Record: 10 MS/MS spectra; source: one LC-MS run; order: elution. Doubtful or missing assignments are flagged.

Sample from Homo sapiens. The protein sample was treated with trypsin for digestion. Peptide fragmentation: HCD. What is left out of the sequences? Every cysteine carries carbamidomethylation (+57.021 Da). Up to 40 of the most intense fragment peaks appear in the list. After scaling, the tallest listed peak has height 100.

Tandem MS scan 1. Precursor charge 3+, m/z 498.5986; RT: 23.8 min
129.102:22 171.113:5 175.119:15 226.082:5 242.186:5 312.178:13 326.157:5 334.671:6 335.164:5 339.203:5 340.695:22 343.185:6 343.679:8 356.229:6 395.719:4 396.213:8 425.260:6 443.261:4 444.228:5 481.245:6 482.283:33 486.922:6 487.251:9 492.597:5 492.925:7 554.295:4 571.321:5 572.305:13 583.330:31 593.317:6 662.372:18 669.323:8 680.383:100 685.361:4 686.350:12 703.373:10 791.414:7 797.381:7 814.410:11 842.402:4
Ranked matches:
  KINSQN[Deamidated]QPTGIHR	50%
  KINSQ[Deamidated]NQPTGIHR	45%
  KINSQNQ[Deamidated]PTGIHR	5%
The fragments leave the site open.
Labelled peaks, taking the likeliest candidate:
129.102 22 unknown
171.113 5 internal-GI
175.119 15 y1
226.082 5 unknown
242.186 5 b2
312.178 13 y2
326.157 5 unknown
334.671 6 b6-H2O++
335.164 5 b6-NH3++
339.203 5 b3-NH3
340.695 22 y6++
343.185 6 unknown
343.679 8 b6++
356.229 6 b3
395.719 4 y7-H2O++
396.213 8 y7-NH3++
425.260 6 y3
443.261 4 b4
444.228 5 unknown
481.245 6 unknown
482.283 33 y4
486.922 6 unknown
487.251 9 unknown
492.597 5 p-H2O+++
492.925 7 p-NH3+++
554.295 4 b5-NH3
571.321 5 b5
572.305 13 unknown
583.330 31 y5
593.317 6 unknown
662.372 18 y6-H2O
669.323 8 b6-NH3
680.383 100 y6
685.361 4 unknown
686.350 12 b6
703.373 10 unknown
791.414 7 y7-NH3
797.381 7 b7-NH3
814.410 11 b7
842.402 4 unknown

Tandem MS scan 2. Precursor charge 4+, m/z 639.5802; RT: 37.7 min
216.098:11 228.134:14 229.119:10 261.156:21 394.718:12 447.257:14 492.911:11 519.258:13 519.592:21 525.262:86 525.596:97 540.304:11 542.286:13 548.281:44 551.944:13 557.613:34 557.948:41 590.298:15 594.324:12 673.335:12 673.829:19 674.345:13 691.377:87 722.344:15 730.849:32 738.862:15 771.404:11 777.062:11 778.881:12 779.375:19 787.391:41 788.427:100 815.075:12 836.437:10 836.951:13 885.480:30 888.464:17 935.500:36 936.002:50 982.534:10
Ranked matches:
  INSQN[Deamidated]QPTGIHREPPPPPFSVNK	30%
  IN[Deamidated]SQNQPTGIHREPPPPPFSVNK	30%
  INSQNQ[Deamidated]PTGIHREPPPPPFSVNK	20%
  INSQ[Deamidated]NQPTGIHREPPPPPFSVNK	20%
The fragments leave the site open.
Labelled peaks, taking the likeliest candidate:
216.098 11 internal-SQ
228.134 14 b2
229.119 10 unknown
261.156 21 y2
394.718 12 y7++
447.257 14 y4
492.911 11 b13+++
519.258 13 unknown
519.592 21 unknown
525.262 86 b14+++
525.596 97 b14+++ 13C
540.304 11 unknown
542.286 13 unknown
548.281 44 unknown
551.944 13 unknown
557.613 34 b15+++
557.948 41 b15+++ 13C
590.298 15 unknown
594.324 12 y5
673.335 12 unknown
673.829 19 unknown
674.345 13 b12++
691.377 87 y6
722.344 15 unknown
730.849 32 unknown
738.862 15 b13++
771.404 11 y7-NH3
777.062 11 unknown
778.881 12 b14-NH3++
779.375 19 unknown
787.391 41 b14++
788.427 100 y7
815.075 12 unknown
836.437 10 unknown
836.951 13 unknown
885.480 30 y8
888.464 17 unknown
935.500 36 y17++
936.002 50 y17++ 13C
982.534 10 y9

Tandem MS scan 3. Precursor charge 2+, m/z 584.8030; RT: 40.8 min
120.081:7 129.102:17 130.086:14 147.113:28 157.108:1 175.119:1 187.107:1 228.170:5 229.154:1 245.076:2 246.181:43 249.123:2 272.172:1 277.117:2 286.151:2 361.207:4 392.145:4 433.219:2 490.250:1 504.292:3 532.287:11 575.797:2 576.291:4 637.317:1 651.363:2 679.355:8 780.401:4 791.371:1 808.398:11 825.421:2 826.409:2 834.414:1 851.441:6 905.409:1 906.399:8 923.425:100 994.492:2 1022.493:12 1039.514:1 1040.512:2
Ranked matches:
  REFVFEN[Deamidated]VK	99%
Labelled peaks:
120.081 7 F immonium
129.102 17 y1-H2O
130.086 14 y1-NH3
147.113 28 y1
157.108 1 unknown
175.119 1 unknown
187.107 1 unknown
228.170 5 y2-H2O
229.154 1 y2-NH3
245.076 2 internal-EN[Deamidated]
246.181 43 y2
249.123 2 internal-EF-CO
272.172 1 unknown
277.117 2 internal-EF
286.151 2 b2
361.207 4 y3
392.145 4 internal-FEN[Deamidated]
433.219 2 b3
490.250 1 y4
504.292 3 a4
532.287 11 b4
575.797 2 p-H2O++
576.291 4 p-NH3++
637.317 1 y5
651.363 2 a5
679.355 8 b5
780.401 4 a6
791.371 1 b6-NH3
808.398 11 b6
825.421 2 unknown
826.409 2 unknown
834.414 1 unknown
851.441 6 unknown
905.409 1 b7-H2O
906.399 8 b7-NH3
923.425 100 b7
994.492 2 y8-H2O
1022.493 12 b8
1039.514 1 unknown
1040.512 2 unknown

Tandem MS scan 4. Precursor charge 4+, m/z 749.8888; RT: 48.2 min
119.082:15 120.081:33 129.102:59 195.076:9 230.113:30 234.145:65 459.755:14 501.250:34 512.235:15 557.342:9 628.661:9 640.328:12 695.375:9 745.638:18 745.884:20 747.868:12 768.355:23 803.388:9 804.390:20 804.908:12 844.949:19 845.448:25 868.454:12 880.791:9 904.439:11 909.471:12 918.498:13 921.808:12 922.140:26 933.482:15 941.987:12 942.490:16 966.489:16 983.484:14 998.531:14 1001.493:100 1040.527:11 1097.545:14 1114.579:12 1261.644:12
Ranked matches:
  TQKKAFVDFNEGEIKFIPTYKYDSK	99%
Labelled peaks:
119.082 15 unknown
120.081 33 F immonium
129.102 59 y1-H2O
195.076 9 unknown
230.113 30 b2
234.145 65 y2
459.755 14 b8++
501.250 34 y8++
512.235 15 y4
557.342 9 b5
628.661 9 unknown
640.328 12 y5
695.375 9 y11++
745.638 18 p-NH3++++
745.884 20 p-NH3++++ 13C
747.868 12 b13++
768.355 23 internal-PTYKYD
803.388 9 y6
804.390 20 unknown
804.908 12 unknown
844.949 19 y14++
845.448 25 y14++ 13C
868.454 12 b15++
880.791 9 unknown
904.439 11 y7
909.471 12 y15++
918.498 13 b8
921.808 12 b23+++
922.140 26 b23+++ 13C
933.482 15 b16-NH3++
941.987 12 b16++
942.490 16 b16++ 13C
966.489 16 y16++
983.484 14 y8-H2O
998.531 14 b17++
1001.493 100 y8
1040.527 11 unknown
1097.545 14 y18++
1114.579 12 y9
1261.644 12 y10

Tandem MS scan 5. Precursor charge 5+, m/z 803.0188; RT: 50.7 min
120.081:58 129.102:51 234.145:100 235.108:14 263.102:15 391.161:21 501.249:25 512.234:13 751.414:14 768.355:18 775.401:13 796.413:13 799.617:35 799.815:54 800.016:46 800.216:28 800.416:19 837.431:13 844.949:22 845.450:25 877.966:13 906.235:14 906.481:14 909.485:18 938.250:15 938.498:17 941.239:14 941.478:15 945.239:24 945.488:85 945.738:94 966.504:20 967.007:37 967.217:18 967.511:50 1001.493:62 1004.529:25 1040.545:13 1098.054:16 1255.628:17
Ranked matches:
  FDQLNIQRTQKKAFVDFNEGEIKFIPTYKYDSK	90%
Labelled peaks:
120.081 58 F immonium
129.102 51 y1-H2O
234.145 100 y2
235.108 14 a2
263.102 15 b2
391.161 21 b3
501.249 25 y8++
512.234 13 y4
751.414 14 unknown
768.355 18 internal-PTYKYD
775.401 13 unknown
796.413 13 unknown
799.617 35 p-NH3^5
799.815 54 p-NH3^5 13C
800.016 46 p-NH3^5 13C2
800.216 28 p-NH3^5 13C3
800.416 19 unknown
837.431 13 unknown
844.949 22 y14++
845.450 25 y14++ 13C
877.966 13 unknown
906.235 14 unknown
906.481 14 unknown
909.485 18 unknown
938.250 15 unknown
938.498 17 unknown
941.239 14 unknown
941.478 15 unknown
945.239 24 unknown
945.488 85 unknown
945.738 94 unknown
966.504 20 unknown
967.007 37 b16++
967.217 18 unknown
967.511 50 b16++ 13C
1001.493 62 y8
1004.529 25 unknown
1040.545 13 b17++
1098.054 16 unknown
1255.628 17 unknown

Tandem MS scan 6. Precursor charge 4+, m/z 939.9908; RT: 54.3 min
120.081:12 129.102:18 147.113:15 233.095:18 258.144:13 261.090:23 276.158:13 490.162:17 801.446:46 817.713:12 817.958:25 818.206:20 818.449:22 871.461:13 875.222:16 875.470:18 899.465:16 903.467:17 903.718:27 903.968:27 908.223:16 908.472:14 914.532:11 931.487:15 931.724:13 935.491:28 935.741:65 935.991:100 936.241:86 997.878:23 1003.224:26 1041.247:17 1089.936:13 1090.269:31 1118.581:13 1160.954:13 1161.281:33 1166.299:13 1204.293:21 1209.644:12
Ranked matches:
  MENDFLPSLELSRREFVFENVKFRQLQKEK	60%
  anything else	40%
Labelled peaks:
120.081 12 F immonium
129.102 18 y1-H2O
147.113 15 y1
233.095 18 a2
258.144 13 y2-H2O
261.090 23 b2
276.158 13 y2
490.162 17 b4
801.446 46 unknown
817.713 12 unknown
817.958 25 unknown
818.206 20 unknown
818.449 22 unknown
871.461 13 unknown
875.222 16 unknown
875.470 18 unknown
899.465 16 unknown
903.467 17 unknown
903.718 27 unknown
903.968 27 unknown
908.223 16 unknown
908.472 14 unknown
914.532 11 unknown
931.487 15 unknown
931.724 13 unknown
935.491 28 p-H2O++++
935.741 65 p-NH3++++
935.991 100 p-NH3++++ 13C
936.241 86 p-NH3++++ 13C2
997.878 23 unknown
1003.224 26 y24+++
1041.247 17 unknown
1089.936 13 y26+++
1090.269 31 y26+++ 13C
1118.581 13 b27+++
1160.954 13 unknown
1161.281 33 b28+++
1166.299 13 y28+++
1204.293 21 b29+++
1209.644 12 unknown

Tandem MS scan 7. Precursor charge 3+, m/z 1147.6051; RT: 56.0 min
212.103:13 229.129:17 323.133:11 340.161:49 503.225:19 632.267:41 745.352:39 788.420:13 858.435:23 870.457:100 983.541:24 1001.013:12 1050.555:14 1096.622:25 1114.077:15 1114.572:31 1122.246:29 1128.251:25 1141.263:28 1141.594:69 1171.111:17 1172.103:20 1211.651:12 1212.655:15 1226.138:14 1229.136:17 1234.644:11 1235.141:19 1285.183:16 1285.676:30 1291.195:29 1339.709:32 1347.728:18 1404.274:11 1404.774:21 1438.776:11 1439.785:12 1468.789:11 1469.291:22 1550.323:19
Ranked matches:
  [Acetyl]-NGQYELIIQLHEKEQHVQDIIPINSHFR	90%
Labelled peaks:
212.103 13 unknown
229.129 17 unknown
323.133 11 unknown
340.161 49 unknown
503.225 19 unknown
632.267 41 unknown
745.352 39 unknown
788.420 13 y13++
858.435 23 unknown
870.457 100 y7
983.541 24 y8
1001.013 12 unknown
1050.555 14 unknown
1096.622 25 y9
1114.077 15 y18++
1114.572 31 y18++ 13C
1122.246 29 unknown
1128.251 25 unknown
1141.263 28 unknown
1141.594 69 p-H2O+++
1171.111 17 unknown
1172.103 20 unknown
1211.651 12 y10
1212.655 15 y10 13C
1226.138 14 y20-NH3++
1229.136 17 unknown
1234.644 11 y20++
1235.141 19 y20++ 13C
1285.183 16 unknown
1285.676 30 unknown
1291.195 29 y21++
1339.709 32 y11
1347.728 18 y22++
1404.274 11 y23++
1404.774 21 y23++ 13C
1438.776 11 y12
1439.785 12 y12 13C
1468.789 11 y24++
1469.291 22 y24++ 13C
1550.323 19 y25++

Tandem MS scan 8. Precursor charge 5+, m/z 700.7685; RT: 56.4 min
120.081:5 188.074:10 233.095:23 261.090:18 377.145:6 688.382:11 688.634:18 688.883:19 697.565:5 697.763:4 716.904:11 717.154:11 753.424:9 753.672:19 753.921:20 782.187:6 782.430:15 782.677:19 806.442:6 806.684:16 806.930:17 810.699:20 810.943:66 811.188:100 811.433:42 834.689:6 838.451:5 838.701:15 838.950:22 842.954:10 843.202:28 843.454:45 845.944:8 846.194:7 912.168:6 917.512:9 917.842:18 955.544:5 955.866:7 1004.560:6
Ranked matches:
  MENDFLPSLELSRREFVFENVKFRQLQK	60%
  anything else	40%
Labelled peaks:
120.081 5 F immonium
188.074 10 unknown
233.095 23 a2
261.090 18 b2
377.145 6 unknown
688.382 11 unknown
688.634 18 unknown
688.883 19 unknown
697.565 5 unknown
697.763 4 unknown
716.904 11 unknown
717.154 11 unknown
753.424 9 unknown
753.672 19 unknown
753.921 20 unknown
782.187 6 unknown
782.430 15 unknown
782.677 19 unknown
806.442 6 unknown
806.684 16 unknown
806.930 17 unknown
810.699 20 unknown
810.943 66 unknown
811.188 100 unknown
811.433 42 unknown
834.689 6 unknown
838.451 5 unknown
838.701 15 unknown
838.950 22 unknown
842.954 10 unknown
843.202 28 unknown
843.454 45 unknown
845.944 8 unknown
846.194 7 unknown
912.168 6 unknown
917.512 9 y22+++
917.842 18 y22+++ 13C
955.544 5 unknown
955.866 7 unknown
1004.560 6 unknown

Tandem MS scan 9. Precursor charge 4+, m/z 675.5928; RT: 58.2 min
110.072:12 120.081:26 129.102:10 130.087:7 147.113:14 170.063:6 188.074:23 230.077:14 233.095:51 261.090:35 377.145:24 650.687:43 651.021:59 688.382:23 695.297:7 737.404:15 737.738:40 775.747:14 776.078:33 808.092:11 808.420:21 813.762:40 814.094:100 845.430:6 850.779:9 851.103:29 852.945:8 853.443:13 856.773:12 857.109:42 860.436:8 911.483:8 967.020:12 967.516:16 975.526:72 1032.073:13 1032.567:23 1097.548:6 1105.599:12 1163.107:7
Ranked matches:
  MENDFLPSLELSRREFVFENVK	90%
Labelled peaks:
110.072 12 unknown
120.081 26 F immonium
129.102 10 y1-H2O
130.087 7 y1-NH3
147.113 14 y1
170.063 6 unknown
188.074 23 unknown
230.077 14 internal-ND
233.095 51 a2
261.090 35 b2
377.145 24 internal-NDF
650.687 43 y16+++
651.021 59 y16+++ 13C
688.382 23 y17+++
695.297 7 unknown
737.404 15 y18+++
737.738 40 unknown
775.747 14 y19+++
776.078 33 y19+++ 13C
808.092 11 unknown
808.420 21 unknown
813.762 40 y20+++
814.094 100 y20+++ 13C
845.430 6 unknown
850.779 9 unknown
851.103 29 unknown
852.945 8 unknown
853.443 13 unknown
856.773 12 y21+++
857.109 42 unknown
860.436 8 unknown
911.483 8 unknown
967.020 12 y16-NH3++
967.516 16 y16-NH3++ 13C
975.526 72 y16++
1032.073 13 y17++
1032.567 23 y17++ 13C
1097.548 6 unknown
1105.599 12 y18++
1163.107 7 y19++

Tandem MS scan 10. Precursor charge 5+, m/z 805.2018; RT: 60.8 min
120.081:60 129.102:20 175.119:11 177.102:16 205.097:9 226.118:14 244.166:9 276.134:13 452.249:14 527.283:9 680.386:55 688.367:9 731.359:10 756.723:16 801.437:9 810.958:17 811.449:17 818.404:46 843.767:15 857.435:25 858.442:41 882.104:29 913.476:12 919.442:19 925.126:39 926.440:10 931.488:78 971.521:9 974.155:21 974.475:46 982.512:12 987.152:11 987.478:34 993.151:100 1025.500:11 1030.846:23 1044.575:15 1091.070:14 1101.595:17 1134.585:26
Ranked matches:
  DKPSVFSGLLGFEDNFSSMNLDKKINSQNQPTGIHR picked at isotope +1	85%
  anything else	15%
Labelled peaks:
120.081 60 F immonium
129.102 20 unknown
175.119 11 y1
177.102 16 internal-GF-CO
205.097 9 internal-GF
226.118 14 b2-H2O
244.166 9 unknown
276.134 13 unknown
452.249 14 unknown
527.283 9 b5
680.386 55 y6
688.367 9 unknown
731.359 10 unknown
756.723 16 y20+++
801.437 9 unknown
810.958 17 y14++
811.449 17 unknown
818.404 46 b8
843.767 15 y22+++
857.435 25 unknown
858.442 41 unknown
882.104 29 y23+++
913.476 12 b9-H2O
919.442 19 unknown
925.126 39 y24+++
926.440 10 unknown
931.488 78 b9
971.521 9 unknown
974.155 21 y25+++
974.475 46 unknown
982.512 12 unknown
987.152 11 unknown
987.478 34 unknown
993.151 100 y26+++
1025.500 11 unknown
1030.846 23 y27+++
1044.575 15 b10
1091.070 14 y19++
1101.595 17 b11
1134.585 26 y20++